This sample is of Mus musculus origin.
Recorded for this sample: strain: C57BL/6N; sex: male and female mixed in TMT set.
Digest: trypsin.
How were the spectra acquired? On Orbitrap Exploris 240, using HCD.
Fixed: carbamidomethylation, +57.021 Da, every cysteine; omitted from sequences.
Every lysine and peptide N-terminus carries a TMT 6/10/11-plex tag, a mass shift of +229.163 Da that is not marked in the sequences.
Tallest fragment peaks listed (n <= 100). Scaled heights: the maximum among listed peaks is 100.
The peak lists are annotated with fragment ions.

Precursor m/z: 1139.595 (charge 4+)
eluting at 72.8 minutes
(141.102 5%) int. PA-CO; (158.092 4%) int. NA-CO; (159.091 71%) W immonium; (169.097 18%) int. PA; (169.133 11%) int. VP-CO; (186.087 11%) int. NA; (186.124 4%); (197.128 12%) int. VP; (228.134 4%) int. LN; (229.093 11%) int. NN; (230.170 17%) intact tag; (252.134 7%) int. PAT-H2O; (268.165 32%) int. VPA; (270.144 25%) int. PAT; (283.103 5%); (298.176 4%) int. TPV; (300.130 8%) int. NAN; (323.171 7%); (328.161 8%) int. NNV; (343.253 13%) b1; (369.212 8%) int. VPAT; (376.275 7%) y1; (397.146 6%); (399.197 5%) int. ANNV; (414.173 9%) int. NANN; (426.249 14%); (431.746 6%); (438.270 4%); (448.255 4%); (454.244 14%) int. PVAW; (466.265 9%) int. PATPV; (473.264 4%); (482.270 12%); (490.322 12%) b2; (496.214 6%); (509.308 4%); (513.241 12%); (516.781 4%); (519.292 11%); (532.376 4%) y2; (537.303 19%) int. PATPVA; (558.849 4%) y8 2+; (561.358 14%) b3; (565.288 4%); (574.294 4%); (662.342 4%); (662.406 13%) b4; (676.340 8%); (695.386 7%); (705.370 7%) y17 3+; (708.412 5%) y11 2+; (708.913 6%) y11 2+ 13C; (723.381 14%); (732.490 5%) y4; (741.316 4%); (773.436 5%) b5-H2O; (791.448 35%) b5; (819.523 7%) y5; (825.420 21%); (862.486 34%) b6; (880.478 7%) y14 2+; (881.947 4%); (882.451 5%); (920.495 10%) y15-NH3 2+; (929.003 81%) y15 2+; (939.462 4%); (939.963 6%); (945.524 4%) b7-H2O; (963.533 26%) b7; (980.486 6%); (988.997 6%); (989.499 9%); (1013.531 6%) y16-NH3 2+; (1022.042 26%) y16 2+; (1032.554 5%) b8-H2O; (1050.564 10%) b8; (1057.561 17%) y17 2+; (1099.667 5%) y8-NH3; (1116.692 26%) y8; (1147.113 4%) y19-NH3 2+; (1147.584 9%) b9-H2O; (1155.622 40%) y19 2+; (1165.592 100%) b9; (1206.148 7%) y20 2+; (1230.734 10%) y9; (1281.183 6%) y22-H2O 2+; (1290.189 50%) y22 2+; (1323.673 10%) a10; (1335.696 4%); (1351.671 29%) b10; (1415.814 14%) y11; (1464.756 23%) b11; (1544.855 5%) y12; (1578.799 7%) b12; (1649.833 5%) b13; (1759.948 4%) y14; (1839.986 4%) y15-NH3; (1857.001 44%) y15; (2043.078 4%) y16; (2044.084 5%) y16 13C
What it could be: {"LFATEATSDWLNANNVPATPVAWPSQEGQNPSLSSIRK": 0.99}
Modified residues: only the fixed ones
Calculated mass: 4554.3549 Da
Bonds covered: 28 of 37
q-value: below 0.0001
Protein match: Carbamoyl-phosphate synthase [ammonia], mitochondrial (Cps1, Q8C196)
Observed mass: 4554.351 Da
Residues the ladder does not order: N14-V16, P17-A18, P20-V21, S25-Q26, G28-Q29, P31-L33, S35-I36